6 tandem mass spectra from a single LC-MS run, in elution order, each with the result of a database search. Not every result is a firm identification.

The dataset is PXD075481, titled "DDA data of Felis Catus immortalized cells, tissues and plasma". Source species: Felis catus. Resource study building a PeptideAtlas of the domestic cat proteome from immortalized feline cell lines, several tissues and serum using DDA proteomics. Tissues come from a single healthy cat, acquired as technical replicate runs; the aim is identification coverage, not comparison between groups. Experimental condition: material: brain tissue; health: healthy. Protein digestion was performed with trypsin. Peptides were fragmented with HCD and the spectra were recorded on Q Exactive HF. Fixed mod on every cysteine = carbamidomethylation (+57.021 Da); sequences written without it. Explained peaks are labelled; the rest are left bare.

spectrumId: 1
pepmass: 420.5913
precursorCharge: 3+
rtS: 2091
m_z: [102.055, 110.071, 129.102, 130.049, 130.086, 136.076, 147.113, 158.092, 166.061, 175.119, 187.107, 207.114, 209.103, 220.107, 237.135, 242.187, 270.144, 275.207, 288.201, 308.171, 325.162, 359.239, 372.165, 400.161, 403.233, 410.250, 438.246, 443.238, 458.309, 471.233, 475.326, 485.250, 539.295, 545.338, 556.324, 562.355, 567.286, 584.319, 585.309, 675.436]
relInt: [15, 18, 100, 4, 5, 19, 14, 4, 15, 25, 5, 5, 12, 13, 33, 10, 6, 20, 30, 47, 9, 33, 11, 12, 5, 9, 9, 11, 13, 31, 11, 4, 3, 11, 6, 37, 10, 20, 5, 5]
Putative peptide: not identified

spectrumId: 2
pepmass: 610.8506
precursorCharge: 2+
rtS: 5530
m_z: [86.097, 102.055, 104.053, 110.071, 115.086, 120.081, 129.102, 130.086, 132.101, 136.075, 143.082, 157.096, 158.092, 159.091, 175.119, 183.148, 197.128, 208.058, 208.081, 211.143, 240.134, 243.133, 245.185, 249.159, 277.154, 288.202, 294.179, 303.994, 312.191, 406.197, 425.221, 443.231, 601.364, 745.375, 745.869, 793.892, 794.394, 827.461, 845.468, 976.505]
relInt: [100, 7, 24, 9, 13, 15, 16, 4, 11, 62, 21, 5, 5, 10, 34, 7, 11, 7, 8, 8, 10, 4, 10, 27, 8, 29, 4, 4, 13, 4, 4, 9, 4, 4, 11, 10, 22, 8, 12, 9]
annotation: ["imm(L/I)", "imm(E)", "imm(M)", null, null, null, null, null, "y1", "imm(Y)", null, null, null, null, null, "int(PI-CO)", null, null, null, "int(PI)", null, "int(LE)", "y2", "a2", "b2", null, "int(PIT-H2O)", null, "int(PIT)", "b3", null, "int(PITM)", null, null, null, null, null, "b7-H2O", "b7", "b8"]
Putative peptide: YLEKPITMLL
Certainty: leaning
Close rivals: none close

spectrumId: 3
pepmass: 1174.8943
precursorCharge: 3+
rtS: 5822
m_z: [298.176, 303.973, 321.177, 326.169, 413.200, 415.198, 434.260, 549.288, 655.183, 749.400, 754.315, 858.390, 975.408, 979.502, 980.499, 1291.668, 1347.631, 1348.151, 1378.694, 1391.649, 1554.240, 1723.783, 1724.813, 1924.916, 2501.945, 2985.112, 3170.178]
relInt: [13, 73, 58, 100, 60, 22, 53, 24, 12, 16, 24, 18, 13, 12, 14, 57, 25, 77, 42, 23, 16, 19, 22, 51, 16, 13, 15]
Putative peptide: unassigned

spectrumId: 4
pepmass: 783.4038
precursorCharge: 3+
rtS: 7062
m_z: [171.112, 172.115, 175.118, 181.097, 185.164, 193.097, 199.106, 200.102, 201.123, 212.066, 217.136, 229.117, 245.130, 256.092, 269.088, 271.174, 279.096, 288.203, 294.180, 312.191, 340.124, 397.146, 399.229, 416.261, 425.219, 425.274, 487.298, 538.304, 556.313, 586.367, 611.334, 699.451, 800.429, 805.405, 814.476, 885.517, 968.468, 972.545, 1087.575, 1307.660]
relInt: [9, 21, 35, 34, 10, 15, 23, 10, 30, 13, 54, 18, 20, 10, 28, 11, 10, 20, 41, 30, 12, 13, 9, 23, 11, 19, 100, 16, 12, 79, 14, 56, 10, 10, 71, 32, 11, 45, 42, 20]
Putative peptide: no reliable match
Several fragments fit a peptide of similar m/z: MLPTIIADNAGYDSADLVAQLR (3+, m/z 783.07): 175.118 = y1; 245.130 = b2; 288.203 = y2; 416.261 = y3; 487.298 = y4; 556.313 = b5; 586.367 = y5; 699.451 = y6; 814.476 = y7; 885.517 = y8; 972.545 = y9; 1087.575 = y10; 1307.660 = y12

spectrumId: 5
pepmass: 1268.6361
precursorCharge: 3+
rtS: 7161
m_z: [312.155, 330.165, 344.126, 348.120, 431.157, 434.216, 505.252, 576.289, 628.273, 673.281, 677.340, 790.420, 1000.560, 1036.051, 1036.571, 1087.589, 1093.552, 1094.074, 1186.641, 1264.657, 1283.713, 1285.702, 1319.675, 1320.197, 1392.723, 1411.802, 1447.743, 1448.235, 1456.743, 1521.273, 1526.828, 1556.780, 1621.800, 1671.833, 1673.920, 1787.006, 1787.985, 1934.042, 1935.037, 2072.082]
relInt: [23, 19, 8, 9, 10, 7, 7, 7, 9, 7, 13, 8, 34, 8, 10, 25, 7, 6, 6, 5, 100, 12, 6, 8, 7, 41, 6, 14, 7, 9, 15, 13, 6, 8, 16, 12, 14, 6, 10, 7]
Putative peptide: not identified

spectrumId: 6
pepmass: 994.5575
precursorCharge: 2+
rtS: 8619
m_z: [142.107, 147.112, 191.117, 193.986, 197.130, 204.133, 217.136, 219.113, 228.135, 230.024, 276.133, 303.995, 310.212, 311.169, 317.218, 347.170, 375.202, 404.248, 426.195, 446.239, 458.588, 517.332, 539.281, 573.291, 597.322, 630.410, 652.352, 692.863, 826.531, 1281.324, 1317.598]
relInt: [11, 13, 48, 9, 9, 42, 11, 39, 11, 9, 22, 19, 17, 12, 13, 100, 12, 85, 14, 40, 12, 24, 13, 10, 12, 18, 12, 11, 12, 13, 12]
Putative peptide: no reliable match
Several fragments fit a peptide of similar m/z: AFQVLMELDNPVLISLGK (2+, m/z 994.04): 147.112 = y1; 204.133 = y2; 219.113 = b2; 317.218 = y3; 347.170 = b3; 404.248 = y4; 446.239 = b4; 517.332 = y5